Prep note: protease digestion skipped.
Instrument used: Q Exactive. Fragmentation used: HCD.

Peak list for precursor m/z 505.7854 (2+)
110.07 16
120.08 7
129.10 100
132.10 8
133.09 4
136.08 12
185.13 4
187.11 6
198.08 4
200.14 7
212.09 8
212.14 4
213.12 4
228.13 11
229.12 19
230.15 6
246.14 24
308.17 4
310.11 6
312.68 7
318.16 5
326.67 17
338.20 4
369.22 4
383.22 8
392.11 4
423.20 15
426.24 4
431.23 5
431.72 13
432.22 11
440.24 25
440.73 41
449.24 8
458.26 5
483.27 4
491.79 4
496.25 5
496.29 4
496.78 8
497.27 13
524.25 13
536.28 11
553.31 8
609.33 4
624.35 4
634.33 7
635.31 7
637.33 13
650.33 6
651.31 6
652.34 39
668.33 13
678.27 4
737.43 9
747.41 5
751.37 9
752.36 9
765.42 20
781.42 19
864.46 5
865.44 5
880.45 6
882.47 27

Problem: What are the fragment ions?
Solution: 132.10 (y1) | 246.14 (y2) | 496.29 (y4) | 553.31 (y5) | 668.33 (y6) | 781.42 (y7) | 882.47 (y8) | 230.15 (b2) | 458.26 (b4) | 652.34 (b6) | 326.67 (b6++) | 765.42 (b7) | 383.22 (b7++) | 440.24 (b8++) | 228.13 (y2-H2O) | 229.12 (y2-NH3) | 536.28 (y5-NH3) | 650.33 (y6-H2O) | 651.31 (y6-NH3) | 864.46 (y8-H2O) | 865.44 (y8-NH3) | 212.14 (b2-H2O) | 213.12 (b2-NH3) | 634.33 (b6-H2O) | 635.31 (b6-NH3) | 318.16 (b6-NH3++) | 747.41 (b7-H2O) | 431.23 (b8-H2O++) | 431.72 (b8-NH3++) | 624.35 (a6) | 737.43 (a7) | 496.78 (p-H2O++) | 497.27 (p-NH3++) | 308.17 (int. GHI) | 310.11 (int. DGH) | 423.20 (int. IDGH) | 110.07 (immonium H)

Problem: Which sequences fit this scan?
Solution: KTIDGHINL (confidence 0.99)